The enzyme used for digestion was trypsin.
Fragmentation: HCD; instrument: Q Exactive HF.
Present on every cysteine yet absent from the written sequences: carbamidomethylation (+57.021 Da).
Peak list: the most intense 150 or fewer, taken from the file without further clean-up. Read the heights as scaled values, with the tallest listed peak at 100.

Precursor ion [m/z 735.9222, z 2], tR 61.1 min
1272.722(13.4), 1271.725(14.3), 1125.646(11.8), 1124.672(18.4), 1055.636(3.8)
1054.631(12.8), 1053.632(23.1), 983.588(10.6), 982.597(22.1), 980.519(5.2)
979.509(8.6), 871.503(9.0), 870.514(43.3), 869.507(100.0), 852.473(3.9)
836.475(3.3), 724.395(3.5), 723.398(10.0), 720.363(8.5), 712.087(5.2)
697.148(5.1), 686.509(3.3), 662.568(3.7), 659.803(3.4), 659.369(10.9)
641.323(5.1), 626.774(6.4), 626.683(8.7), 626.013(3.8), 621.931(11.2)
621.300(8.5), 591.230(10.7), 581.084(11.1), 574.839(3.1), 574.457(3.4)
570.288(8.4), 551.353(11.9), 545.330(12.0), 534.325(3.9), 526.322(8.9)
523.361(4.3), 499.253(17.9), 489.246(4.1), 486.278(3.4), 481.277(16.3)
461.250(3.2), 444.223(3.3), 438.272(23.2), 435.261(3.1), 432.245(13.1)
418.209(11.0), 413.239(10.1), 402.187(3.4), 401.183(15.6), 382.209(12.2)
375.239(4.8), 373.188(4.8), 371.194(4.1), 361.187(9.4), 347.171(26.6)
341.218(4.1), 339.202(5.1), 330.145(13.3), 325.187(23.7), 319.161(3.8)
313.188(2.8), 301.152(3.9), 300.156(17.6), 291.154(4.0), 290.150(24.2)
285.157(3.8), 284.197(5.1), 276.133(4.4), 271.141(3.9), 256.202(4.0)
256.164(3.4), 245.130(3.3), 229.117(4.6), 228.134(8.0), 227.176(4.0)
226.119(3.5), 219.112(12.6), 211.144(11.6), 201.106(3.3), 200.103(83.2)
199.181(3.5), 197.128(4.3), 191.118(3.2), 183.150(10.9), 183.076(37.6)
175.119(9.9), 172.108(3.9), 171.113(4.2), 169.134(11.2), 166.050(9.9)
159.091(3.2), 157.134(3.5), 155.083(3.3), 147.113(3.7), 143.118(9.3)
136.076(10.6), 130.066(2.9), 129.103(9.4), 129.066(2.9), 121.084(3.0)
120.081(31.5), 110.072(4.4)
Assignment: AQFAALPLNLLGDK [99%]
Modified residues: none
Bonds covered: 10 of 13
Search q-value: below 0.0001
Explained peaks: 147.113 (y1), 319.161 (y3), 432.245 (y4), 545.330 (y5), 659.369 (y6), 869.507 (y8), 435.261 (y8(2+)), 982.597 (y9), 1053.632 (y10), 1124.672 (y11), 1271.725 (y12), 200.103 (b2), 347.171 (b3), 418.209 (b4), 489.246 (b5), 129.103 (y1-H2O), 301.152 (y3-H2O), 852.473 (y8-NH3), 183.076 (b2-NH3), 330.145 (b3-NH3), 401.183 (b4-NH3), 172.108 (a2), 461.250 (a5), 143.118 (internal-LG-CO), 171.113 (internal-LG), 183.150 (internal-LP-CO), 191.118 (internal-FA-CO), 199.181 (internal-LL-CO), 211.144 (internal-LP), 219.112 (internal-FA), 227.176 (internal-LL), 228.134 (internal-LN), 256.164 (internal-AAL), 276.133 (internal-QF), 284.197 (internal-LLG), 290.150 (internal-FAA), 325.187 (internal-PLN), 341.218 (internal-LNL), 438.272 (internal-LPLN), 551.353 (internal-PLNLL), 120.081 (immonium F), 121.084 (immonium F isotope), 201.106 (b2 isotope), 291.154 (internal-FAA isotope), 402.187 (b4-NH3 isotope), 870.514 (y8 isotope), 1054.631 (y10 isotope), 1055.636 (y10 2nd isotope), 1272.722 (y12 isotope)